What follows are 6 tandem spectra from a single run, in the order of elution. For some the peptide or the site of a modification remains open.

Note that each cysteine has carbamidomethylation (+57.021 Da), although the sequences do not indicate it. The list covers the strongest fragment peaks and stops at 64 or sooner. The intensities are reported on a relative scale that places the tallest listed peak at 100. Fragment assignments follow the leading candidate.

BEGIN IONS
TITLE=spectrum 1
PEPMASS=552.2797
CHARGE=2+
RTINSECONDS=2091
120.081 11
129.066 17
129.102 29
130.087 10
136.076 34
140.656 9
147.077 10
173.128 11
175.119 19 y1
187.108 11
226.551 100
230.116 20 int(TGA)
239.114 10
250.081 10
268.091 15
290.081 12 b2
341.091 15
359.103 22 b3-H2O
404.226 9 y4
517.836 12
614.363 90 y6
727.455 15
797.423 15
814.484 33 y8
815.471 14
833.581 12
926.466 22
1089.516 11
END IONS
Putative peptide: ECSLPITGAR
Est. probability: 0.99
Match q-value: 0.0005
Observed mass: 1102.545 Da

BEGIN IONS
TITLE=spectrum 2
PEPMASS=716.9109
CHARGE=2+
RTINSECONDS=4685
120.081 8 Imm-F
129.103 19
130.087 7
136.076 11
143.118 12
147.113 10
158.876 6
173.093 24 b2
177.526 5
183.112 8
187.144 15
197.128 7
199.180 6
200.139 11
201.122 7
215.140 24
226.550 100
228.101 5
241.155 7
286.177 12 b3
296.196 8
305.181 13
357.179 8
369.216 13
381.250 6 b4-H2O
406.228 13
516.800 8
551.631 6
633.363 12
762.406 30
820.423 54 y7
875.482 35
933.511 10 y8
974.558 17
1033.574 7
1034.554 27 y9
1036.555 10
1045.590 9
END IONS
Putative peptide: TALLTLPATFTQR
Est. probability: 0.90
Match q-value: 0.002
Observed mass: 1431.807 Da

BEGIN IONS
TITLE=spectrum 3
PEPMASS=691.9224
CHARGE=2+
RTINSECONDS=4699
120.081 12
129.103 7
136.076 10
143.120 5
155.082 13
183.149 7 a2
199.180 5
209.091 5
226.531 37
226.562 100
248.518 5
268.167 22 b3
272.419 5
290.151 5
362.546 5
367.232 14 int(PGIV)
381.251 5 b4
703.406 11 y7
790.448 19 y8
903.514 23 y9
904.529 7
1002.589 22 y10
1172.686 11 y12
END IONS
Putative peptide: IPGIVISASVLSAR
Est. probability: 0.90
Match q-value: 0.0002
Observed mass: 1381.830 Da

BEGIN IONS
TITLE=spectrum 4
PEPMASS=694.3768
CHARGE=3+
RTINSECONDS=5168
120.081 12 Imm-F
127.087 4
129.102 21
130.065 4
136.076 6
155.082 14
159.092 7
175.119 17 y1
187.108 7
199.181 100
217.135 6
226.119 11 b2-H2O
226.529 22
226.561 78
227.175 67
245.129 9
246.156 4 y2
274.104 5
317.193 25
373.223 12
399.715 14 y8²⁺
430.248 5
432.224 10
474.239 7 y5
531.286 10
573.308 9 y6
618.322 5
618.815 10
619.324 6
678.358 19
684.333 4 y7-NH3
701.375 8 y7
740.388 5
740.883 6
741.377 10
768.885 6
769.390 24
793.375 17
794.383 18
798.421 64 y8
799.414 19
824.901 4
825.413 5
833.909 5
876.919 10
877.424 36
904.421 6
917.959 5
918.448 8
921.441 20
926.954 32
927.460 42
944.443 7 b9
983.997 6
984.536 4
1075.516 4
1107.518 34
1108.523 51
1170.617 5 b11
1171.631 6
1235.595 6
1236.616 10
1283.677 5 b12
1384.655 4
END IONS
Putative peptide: DKNAPFGVDLLIPQVGGNAR
Est. probability: 0.90
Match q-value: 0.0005
Observed mass: 2080.109 Da
Likely co-fragmented peptide: IIVSEGPFKWQDFVDAAR (3+, m/z 693.36): b2 227.175, y3 317.193, y5 531.286, y6 678.358, y8 921.441, y9 1107.518

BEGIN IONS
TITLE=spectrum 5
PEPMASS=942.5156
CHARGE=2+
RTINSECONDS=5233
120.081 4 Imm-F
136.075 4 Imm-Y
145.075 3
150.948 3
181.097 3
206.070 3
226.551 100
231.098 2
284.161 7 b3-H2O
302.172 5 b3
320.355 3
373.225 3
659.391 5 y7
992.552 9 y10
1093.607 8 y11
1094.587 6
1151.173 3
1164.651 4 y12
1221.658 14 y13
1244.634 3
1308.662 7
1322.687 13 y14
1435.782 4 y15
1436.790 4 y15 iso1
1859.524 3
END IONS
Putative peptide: TSIFITGATGYIGGSVLAR
Est. probability: 0.85
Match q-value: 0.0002
Observed mass: 1883.017 Da

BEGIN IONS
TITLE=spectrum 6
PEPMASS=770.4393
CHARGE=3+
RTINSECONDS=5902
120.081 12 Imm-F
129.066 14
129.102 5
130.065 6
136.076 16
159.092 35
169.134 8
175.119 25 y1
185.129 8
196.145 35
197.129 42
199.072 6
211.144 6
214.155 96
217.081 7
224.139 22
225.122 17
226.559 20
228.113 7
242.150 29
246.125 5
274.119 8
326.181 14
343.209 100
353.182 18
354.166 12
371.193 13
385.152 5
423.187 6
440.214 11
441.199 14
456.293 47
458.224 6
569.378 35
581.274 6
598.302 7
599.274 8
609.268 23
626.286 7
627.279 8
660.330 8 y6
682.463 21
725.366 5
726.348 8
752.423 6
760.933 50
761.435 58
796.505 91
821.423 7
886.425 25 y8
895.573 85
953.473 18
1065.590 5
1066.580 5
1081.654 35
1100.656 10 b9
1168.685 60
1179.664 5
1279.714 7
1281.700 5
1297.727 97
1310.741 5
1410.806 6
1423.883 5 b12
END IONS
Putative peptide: FLNLVRPFLPILPEVSSPDR
Est. probability: 0.60
Observed mass: 2308.296 Da
Likely co-fragmented peptide: QIESWVNLLLPAR (2+, m/z 769.94): b2 242.150, y3 343.209, b3 371.193, y4 456.293, b4 458.224, y5 569.378, y6 682.463, y7 796.505, y8 895.573, y9 1081.654, y10 1168.685, y11 1297.727, y12 1410.806

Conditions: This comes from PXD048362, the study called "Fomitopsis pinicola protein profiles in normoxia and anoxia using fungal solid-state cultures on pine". The material is from Fomitopsis pinicola. For digestion, trypsin was used. MS instrument: Orbitrap Exploris 480.